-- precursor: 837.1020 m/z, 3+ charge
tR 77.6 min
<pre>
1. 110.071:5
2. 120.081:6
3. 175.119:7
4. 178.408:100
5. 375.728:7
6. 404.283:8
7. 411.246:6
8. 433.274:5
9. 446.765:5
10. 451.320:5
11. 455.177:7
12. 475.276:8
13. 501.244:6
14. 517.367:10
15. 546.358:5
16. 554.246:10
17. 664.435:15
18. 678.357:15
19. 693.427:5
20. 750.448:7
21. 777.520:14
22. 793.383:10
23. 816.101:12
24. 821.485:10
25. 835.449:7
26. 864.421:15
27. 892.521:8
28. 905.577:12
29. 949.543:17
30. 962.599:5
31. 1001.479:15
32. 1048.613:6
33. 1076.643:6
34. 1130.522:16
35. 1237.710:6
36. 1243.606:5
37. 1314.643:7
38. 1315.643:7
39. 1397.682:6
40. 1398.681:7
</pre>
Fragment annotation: 175.119 (y1), 678.357 (y6), 793.383 (y7), 864.421 (y8), 1001.479 (y9), 501.244 (y9^2), 1130.522 (y10), 1243.606 (y11), 1314.643 (y12), 433.274 (b1), 546.358 (b2), 693.427 (b3), 750.448 (b4), 821.485 (b5), 892.521 (b6), 949.543 (b7), 1048.613 (b8), 1397.682 (y13-64), 110.071 (imm H), 120.081 (imm F), 1315.643 (y12 M+1), 1398.681 (y13-64 M+1)
Interpretation: (+304.21)-QLFGAAGVM(+15.99)AIEHADFAGVER
P(correct): 99%
Formula: C105[13C]7H174N28[15N]2O33S
Monoisotopic mass: 2508.2756 Da
From protein: T-complex protein 1 subunit beta (CCT2, P78371)
Location: 302-322
Organism: Homo sapiens
Stretches of unproven order: F16-E20

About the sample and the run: In terms of species, the sample is from Homo sapiens. The sample: strain: HCT116; material: cell lysate; extract: soluble fraction after 48-58 °C heat gradient; multiplexed treatments: water control, O-acetyl-ADP-ribose, ADP-ribose, nicotinamide, NAD, AMP (1 mM each). The proteins underwent trypsin digestion. MS2 spectra: HCD, acquired on Orbitrap Fusion Lumos.